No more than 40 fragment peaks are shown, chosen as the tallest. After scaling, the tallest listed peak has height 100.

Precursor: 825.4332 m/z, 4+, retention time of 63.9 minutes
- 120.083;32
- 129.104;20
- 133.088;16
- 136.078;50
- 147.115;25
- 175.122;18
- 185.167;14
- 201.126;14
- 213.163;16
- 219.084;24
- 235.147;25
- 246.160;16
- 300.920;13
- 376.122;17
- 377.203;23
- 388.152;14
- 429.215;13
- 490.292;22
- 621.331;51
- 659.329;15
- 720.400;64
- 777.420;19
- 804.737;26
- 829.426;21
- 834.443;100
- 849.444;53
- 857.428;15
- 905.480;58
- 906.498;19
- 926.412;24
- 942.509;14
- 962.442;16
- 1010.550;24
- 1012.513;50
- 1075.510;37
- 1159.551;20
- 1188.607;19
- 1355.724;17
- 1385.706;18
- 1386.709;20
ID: ASSGEVINAIADKVPFFFGGSADLAGSNNTTIK - 0.60
Neutral mass: 3297.704 Da
Labelled peaks: y1 +K (147.115), y7 (777.420), y8 +G (834.443), y9 +A (905.480), b10 (942.509), b14 (1355.724), y1-H2O (129.104), b24-H2O 2+ (1188.607), immonium F (120.083)
Probable second peptide in the scan: DMELDKETLLEM[Oxidation]YEVMLMAR, charge 3, m/z 826.07; its peaks: y1 (175.122), y2 (246.160), b3 (376.122), y3 (377.203), y5 (621.331), y6 (720.400), y7 (849.444), y8 (1012.513), b9 (1075.510), y9 (1159.551)

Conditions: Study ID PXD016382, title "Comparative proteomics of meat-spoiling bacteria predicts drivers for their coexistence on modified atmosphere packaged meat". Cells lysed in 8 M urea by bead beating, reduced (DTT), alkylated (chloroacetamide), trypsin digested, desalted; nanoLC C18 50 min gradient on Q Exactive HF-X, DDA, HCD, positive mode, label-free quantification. Recorded for this sample: material: bacterial cells; medium: meat simulation medium; time: exponential growth phase. Proteins were digested with trypsin. The peptide ions were fragmented by HCD; the mass spectrometer was Q Exactive HF-X.